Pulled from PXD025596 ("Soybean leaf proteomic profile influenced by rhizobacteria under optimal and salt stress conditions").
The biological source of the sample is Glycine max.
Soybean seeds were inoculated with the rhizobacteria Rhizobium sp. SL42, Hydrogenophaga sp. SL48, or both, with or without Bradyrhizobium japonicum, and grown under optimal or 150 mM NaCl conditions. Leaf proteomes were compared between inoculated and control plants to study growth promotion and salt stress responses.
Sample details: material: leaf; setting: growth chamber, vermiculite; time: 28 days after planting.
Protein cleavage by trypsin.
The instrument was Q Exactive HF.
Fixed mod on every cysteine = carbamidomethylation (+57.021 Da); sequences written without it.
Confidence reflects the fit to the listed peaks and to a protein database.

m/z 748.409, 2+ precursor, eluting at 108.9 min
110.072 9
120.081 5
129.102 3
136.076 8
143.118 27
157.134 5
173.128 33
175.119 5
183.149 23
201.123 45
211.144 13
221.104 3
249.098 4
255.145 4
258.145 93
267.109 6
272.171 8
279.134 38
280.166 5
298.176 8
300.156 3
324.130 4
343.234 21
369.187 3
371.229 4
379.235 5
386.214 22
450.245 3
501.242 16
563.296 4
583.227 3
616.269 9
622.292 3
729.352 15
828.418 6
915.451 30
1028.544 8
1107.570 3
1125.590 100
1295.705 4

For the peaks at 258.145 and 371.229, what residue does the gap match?
Spacing 113.084 -> leucine or isoleucine (L/I), residue mass 113.084.

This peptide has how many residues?
Number of residues: 14.

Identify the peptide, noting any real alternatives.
{"SLGIPLSVLDDNPR": "confident"}

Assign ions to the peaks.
{"175.119": "y1", "272.171": "y2", "386.214": "y3", "501.242": "y4", "616.269": "y5", "729.352": "y6", "828.418": "y7", "915.451": "y8", "1028.544": "y9", "1125.590": "y10", "563.296": "y10++", "1295.705": "y12", "201.123": "b2", "258.145": "b3", "371.229": "b4", "255.145": "y2-NH3", "369.187": "y3-NH3", "1107.570": "y10-H2O", "173.128": "a2", "343.234": "a4", "183.149": "internal-IP-CO", "211.144": "internal-IP", "280.166": "internal-PLS-H2O", "298.176": "internal-PLS"}

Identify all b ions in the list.
b2, b3 and b4.

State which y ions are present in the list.
y1, y2, y3, y4, y5, y6, y7, y8, y9, y10 and y12.